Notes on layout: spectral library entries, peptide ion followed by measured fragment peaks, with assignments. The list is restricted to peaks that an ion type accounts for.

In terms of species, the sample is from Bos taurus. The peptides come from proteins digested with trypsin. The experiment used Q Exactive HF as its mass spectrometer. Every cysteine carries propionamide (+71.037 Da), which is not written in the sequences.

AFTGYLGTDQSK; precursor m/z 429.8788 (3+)
101.071[94] <imm. Q> / 120.081[887] <imm. F>
129.102[149] <y1-H2O> / 130.086[88] <y1-NH3>
131.082[103] <int(TG-CO)> / 136.076[1000] <imm. Y>
141.065[43] <int(TG-H2O)> / 143.118[50] <int(LG-CO)>
147.113[171] <y1> / 159.077[121] <int(TG)>
171.113[65] <int(LG)> / 191.118[485] <a2>
193.097[607] <int(GY-CO)> / 219.113[151] <b2>
221.092[96] <int(GY)> / 234.145[94] <y2>
244.093[47] <int(DQ)> / 289.643[65] <y5²⁺>
322.140[181] <int(TGY)> / 344.192[84] <y3-H2O>
345.178[105] <y3-NH3> / 359.173[113] <b4-H2O>
362.203[89] <y3> / 365.691[62] <y7-H2O²⁺>
477.229[202] <y4> / 512.251[95] <a5>
522.237[111] <b5-H2O> / 540.243[70] <b5>
578.279[111] <y5> / 617.290[346] <y6-H2O>
635.296[438] <y6> / 730.375[217] <y7-H2O>
748.391[72] <y7>
Confidence in the match: confident, 99%

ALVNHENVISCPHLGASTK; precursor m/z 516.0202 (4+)
147.113[259] <y1> / 157.134[1000] <a2>
185.129[334] <b2> / 351.177[130] <int(VNH)>
405.729[269] <y8²⁺> / 463.254[225] <y5>
536.265[220] <y10²⁺> / 555.280[252] <y15³⁺>
576.345[185] <y6> / 592.806[167] <y11²⁺>
593.298[235] <y16³⁺> / 626.313[298] <b11²⁺>
664.347[124] <b6> / 713.396[106] <y7>
778.389[126] <b7> / 810.447[527] <y8>
877.458[116] <b8> / 1071.532[226] <y10>
Confidence in the match: confident, 99%

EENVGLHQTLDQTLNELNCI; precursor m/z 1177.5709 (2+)
226.081[89] <int(EN-H2O)> / 228.134[79] <int(LN)>
244.093[253] <int(EN)> / 261.101[213] <int(NC-CO)>
289.095[601] <int(NC)> / 306.148[1000] <y2>
329.181[70] <int(TLN)> / 355.124[161] <b3-H2O>
357.176[243] <int(LDQ)> / 373.133[139] <b3>
402.180[151] <y3-H2O> / 403.164[102] <y3-NH3>
420.189[458] <y3> / 458.223[92] <int(QTLD)>
471.218[111] <int(NELN)> / 533.274[121] <y4>
724.330[90] <b13-H2O²⁺> / 751.373[78] <a7>
779.370[162] <b7> / 837.899[70] <b15-H2O²⁺>
889.418[110] <b8-H2O> / 902.431[231] <b16-H2O²⁺>
902.920[156] <b16-NH3²⁺> / 907.425[139] <b8>
911.440[259] <b16²⁺> / 990.469[110] <b9-H2O>
1008.466[189] <b9> / 1103.002[74] <b19-H2O²⁺>
1103.548[207] <b10-H2O> / 1112.004[81] <b19²⁺>
1121.561[243] <b10> / 1218.574[155] <b11-H2O>
1236.586[360] <b11> / 1346.629[156] <b12-H2O>
1364.649[329] <b12> / 1447.662[182] <b13-H2O>
1465.683[177] <b13> / 1550.778[82] <a14>
1560.766[278] <b14-H2O> / 1578.772[286] <b14>
1692.803[188] <b15> / 1804.817[93] <b16-NH3>
1821.868[316] <b16> / 1917.935[93] <b17-NH3>
1934.955[244] <b17> / 2031.960[101] <b18-NH3>
2048.981[127] <b18>
Confidence in the match: fairly confident, 95%

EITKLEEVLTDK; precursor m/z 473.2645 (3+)
102.055[446] <a1> / 129.102[1000] <y1-H2O>
130.086[176] <y1-NH3> / 147.113[355] <y1>
215.138[713] <a2> / 225.122[80] <b2-H2O>
238.637[73] <y4²⁺> / 243.134[342] <b2>
262.140[242] <y2> / 363.185[354] <y3>
476.270[461] <y4> / 567.351[92] <b5-H2O>
575.339[120] <y5> / 588.331[101] <y10²⁺>
696.395[114] <b6-H2O> / 704.393[145] <y6>
825.433[114] <b7-H2O> / 946.493[117] <y8>
Confidence in the match: confident, 99%

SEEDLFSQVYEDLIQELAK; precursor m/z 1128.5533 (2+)
189.087[190] <a2> / 217.081[567] <b2>
218.150[159] <y2> / 229.118[130] <int(DL)>
245.077[169] <int(ED)> / 331.237[116] <y3>
346.129[129] <b3> / 358.163[183] <int(EDL)>
443.142[179] <b4-H2O> / 460.275[274] <y4>
461.151[445] <b4> / 546.240[188] <a5>
556.224[256] <b5-H2O> / 570.327[112] <y5-H2O>
571.312[158] <y5-NH3> / 574.236[369] <b5>
588.332[298] <y5> / 701.420[196] <y6>
703.295[161] <b6-H2O> / 721.295[153] <b6>
814.509[172] <y7> / 929.522[289] <y8>
1058.570[367] <y9> / 1221.632[1000] <y10>
1320.713[460] <y11> / 1448.744[239] <y12>
1535.796[779] <y13> / 1682.847[287] <y14>
Confidence in the match: confident, 99%